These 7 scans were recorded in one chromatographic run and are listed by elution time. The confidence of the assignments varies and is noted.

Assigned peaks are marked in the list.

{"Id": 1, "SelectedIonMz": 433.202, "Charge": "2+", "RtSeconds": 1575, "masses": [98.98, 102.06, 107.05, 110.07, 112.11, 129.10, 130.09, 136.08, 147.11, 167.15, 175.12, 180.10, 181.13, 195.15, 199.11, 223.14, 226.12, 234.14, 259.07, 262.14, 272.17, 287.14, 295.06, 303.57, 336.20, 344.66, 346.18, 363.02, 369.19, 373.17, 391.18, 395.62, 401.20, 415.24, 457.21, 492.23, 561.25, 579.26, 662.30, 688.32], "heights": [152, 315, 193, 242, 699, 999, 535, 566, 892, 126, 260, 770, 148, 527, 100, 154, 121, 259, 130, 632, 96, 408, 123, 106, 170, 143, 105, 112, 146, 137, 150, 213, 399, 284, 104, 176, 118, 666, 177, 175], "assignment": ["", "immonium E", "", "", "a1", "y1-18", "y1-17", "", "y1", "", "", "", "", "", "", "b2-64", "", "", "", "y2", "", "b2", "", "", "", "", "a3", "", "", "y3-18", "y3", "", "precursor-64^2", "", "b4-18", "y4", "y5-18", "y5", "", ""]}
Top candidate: (+26)-IM(ox)STEDK, probability 0.90
Cleavages seen: 5 of 6
Neutral mass: 864.389 Da

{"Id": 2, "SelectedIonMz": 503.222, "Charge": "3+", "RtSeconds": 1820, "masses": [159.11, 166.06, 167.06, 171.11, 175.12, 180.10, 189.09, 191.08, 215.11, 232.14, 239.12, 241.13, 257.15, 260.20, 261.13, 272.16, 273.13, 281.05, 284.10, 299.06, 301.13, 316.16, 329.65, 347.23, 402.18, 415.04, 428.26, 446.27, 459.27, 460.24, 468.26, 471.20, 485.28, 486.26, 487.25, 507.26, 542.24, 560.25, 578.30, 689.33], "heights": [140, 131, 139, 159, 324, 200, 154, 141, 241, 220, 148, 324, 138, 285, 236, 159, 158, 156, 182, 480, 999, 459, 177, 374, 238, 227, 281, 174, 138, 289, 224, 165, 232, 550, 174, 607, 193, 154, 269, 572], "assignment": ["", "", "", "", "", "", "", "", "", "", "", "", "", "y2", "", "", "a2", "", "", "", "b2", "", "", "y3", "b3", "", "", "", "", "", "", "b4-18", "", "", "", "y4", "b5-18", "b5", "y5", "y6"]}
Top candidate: YHTSASGDE(-h2o)AC(cam)SLK, probability 0.40; YHTSASGD(-h2o)EAC(cam)SLK, probability 0.25; YHTSAS(-h2o)GDEAC(cam)SLK, probability 0.15; YHTS(-h2o)ASGDEAC(cam)SLK, probability 0.05
The doubt is over which residue is modified.
Neutral mass: 1506.644 Da

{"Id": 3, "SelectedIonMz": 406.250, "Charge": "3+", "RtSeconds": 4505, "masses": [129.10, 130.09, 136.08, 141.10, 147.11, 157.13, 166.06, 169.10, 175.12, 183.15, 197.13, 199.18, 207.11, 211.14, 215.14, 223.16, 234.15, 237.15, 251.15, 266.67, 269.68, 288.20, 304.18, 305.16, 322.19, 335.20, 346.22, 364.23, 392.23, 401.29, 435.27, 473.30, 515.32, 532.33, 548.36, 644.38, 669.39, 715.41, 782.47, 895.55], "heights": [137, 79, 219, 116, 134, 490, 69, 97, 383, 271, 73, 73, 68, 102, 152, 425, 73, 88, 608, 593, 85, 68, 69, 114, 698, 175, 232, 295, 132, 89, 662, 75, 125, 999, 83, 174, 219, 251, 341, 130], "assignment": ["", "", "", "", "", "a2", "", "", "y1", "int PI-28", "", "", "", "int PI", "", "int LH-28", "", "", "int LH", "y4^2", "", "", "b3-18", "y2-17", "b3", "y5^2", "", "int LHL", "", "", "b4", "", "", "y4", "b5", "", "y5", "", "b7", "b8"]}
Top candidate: ALHLLHPIFR, probability 0.99
Cleavages seen: 7 of 9
Neutral mass: 1215.728 Da

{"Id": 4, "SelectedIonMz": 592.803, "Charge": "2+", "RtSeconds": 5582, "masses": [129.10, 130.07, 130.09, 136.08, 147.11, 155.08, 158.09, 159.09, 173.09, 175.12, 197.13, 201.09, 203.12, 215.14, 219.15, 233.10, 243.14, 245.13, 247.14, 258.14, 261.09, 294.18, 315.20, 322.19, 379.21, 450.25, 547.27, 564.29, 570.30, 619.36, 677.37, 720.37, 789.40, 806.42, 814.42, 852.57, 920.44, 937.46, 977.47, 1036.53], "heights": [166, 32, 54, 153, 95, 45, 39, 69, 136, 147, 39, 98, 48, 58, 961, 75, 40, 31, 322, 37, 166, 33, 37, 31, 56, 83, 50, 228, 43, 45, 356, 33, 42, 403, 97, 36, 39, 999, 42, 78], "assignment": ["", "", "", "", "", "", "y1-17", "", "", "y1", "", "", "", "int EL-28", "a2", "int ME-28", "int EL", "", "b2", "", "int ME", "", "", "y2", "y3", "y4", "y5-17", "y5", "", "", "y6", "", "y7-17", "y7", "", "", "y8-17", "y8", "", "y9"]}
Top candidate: FVMELNAGFR with an M+1 precursor, probability 0.99
Cleavages seen: 9 of 9
Neutral mass: 1183.591 Da (M+1 peak)

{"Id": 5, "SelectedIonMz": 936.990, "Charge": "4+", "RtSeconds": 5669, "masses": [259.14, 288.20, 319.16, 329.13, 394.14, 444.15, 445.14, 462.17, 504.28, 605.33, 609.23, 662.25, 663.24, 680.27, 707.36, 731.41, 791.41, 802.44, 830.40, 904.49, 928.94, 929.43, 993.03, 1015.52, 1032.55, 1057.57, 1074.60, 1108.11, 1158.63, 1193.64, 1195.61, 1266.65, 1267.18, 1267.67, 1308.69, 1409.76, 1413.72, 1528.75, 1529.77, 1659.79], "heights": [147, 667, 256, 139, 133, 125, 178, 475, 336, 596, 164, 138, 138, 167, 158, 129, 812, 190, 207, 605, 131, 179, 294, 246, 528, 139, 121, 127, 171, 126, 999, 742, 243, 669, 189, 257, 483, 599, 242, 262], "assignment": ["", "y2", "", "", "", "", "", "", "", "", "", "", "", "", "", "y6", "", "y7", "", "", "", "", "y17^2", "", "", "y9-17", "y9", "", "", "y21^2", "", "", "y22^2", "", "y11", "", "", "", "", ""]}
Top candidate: SATQGNQQINAVFATTKPEIHSLSFSK(cam)ALQSDLR, probability 0.40
Neutral mass: 3743.931 Da

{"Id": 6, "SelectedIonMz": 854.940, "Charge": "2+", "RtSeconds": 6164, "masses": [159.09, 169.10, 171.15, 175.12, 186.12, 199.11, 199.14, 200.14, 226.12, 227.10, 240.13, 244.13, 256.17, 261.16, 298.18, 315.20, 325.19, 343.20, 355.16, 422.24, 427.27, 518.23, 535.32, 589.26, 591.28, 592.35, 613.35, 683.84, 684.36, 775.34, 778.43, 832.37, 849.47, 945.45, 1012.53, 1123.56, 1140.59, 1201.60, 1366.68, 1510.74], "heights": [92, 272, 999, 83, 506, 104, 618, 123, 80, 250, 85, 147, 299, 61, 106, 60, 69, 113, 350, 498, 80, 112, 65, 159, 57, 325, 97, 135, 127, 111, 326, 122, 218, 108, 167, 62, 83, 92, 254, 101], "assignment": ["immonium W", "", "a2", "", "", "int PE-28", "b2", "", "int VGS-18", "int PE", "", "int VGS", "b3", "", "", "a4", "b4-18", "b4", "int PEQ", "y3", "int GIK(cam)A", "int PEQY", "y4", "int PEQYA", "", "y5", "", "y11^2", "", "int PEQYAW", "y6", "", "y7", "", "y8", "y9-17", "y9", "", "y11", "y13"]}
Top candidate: VVGSPEQYAWGIK(cam)AF, probability 0.70
Neutral mass: 1707.865 Da

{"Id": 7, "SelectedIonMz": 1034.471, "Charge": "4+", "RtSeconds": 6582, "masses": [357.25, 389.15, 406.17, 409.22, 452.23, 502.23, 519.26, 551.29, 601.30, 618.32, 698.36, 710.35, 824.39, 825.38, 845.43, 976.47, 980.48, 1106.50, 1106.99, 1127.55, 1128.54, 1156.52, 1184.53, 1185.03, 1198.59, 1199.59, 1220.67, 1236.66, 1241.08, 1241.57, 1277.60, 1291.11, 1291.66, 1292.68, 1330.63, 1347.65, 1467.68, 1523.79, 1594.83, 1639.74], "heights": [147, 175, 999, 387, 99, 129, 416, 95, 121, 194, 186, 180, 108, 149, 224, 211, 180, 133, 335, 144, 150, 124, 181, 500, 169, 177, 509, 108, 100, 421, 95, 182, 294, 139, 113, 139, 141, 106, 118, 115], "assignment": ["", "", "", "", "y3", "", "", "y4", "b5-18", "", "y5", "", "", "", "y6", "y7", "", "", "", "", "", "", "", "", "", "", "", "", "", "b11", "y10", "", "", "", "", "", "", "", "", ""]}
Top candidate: (cam)-IIYGDSTADTFKHHWYLEPSM(ox)YESDVMFFVYNR, probability 0.10; IIYGDSTADTFK(cam)HHWYLEPSM(ox)YESDVMFFVYNR, probability 0.10; IIYGDSTADTFKH(cam)HWYLEPSM(ox)YESDVMFFVYNR, probability 0.05; IIYGDSTADTFKHH(cam)WYLEPSM(ox)YESDVMFFVYNR, probability 0.05
The doubt is over which residue is modified.
Neutral mass: 4133.855 Da

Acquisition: The sample analysed here came from Bombyx mori. Experimental condition: material: whole animal; time: egg, freshly laid (white); stage: egg. The digesting enzyme was trypsin. The mass spectrometer used was Orbitrap Exploris 480, with HCD as the fragmentation method.